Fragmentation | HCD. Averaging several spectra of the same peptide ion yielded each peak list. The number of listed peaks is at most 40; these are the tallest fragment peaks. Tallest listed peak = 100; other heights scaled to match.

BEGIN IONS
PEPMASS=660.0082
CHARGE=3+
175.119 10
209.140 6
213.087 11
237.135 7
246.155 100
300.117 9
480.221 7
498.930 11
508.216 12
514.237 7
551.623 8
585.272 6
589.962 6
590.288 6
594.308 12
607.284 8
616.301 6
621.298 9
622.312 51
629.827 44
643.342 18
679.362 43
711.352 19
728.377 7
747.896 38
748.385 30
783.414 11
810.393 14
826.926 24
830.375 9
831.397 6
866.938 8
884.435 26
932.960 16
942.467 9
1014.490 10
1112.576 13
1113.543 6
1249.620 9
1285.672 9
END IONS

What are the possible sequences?
LPDSAHVASASTIPNRDAR
Confidence: 99%

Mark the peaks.
175.119 = y1; 209.140 = internal HV-CO; 213.087 = internal PD; 237.135 = internal HV; 246.155 = y2; 300.117 = internal PDS; 508.216 = internal PDSAH; 551.623 = y16 3+; 589.962 = y17 3+; 590.288 = y17 3+ isotope; 594.308 = y11 2+; 607.284 = internal PDSAHV; 621.298 = b6; 622.312 = y18 3+; 629.827 = y12 2+; 679.362 = y13 2+; 711.352 = y6-NH3; 728.377 = y6; 747.896 = y14 2+; 748.385 = y14 2+ isotope; 783.414 = y15 2+; 826.926 = y16 2+; 866.938 = b17 2+; 884.435 = y17 2+; 932.960 = y18 2+